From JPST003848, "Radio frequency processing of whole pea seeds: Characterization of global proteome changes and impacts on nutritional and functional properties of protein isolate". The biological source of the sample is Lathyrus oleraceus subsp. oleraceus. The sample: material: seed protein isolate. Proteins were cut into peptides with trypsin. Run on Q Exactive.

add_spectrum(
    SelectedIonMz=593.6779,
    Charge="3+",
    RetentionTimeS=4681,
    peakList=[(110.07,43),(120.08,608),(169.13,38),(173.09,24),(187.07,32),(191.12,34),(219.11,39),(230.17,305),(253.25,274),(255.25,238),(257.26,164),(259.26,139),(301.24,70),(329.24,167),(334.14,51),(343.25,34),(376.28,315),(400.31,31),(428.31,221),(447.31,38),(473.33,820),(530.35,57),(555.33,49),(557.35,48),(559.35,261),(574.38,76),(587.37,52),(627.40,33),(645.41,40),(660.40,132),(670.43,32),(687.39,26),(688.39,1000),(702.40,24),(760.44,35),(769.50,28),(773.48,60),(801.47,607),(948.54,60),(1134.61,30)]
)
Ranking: {"[+229.1629]-VVMELFADATPK[+229.1629]": 0.99}
Mods: a TMT 6/10/11-plex tag on the N-terminus and a TMT 6/10/11-plex tag on K12
Mass error: +3.6 ppm
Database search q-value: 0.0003
Protein match: Peptidyl-prolyl cis-trans isomerase (KIW84_030269, A0A9D5ATP2)
Protein's organism: Pisum sativum
Residues whose order the peaks leave open: none
Peaks accounted for: F immonium at 120.08, internal AT at 173.09, internal AD at 187.07, internal FA-CO at 191.12, internal FA at 219.11, intact tag at 230.17, a1+ at 301.24, b1+ at 329.24, internal FAD at 334.14, y1+ at 376.28, a2+ at 400.31, b2+ at 428.31, y2+ at 473.33, y3-NH3+ at 557.35, b3+ at 559.35, y3+ at 574.38, y4-H2O+ at 627.40, y4+ at 645.41, a4+ at 660.40, b4+ at 688.39, y5+ at 760.44, a5+ at 773.48, b5+ at 801.47, b6+ at 948.54, b8+ at 1134.61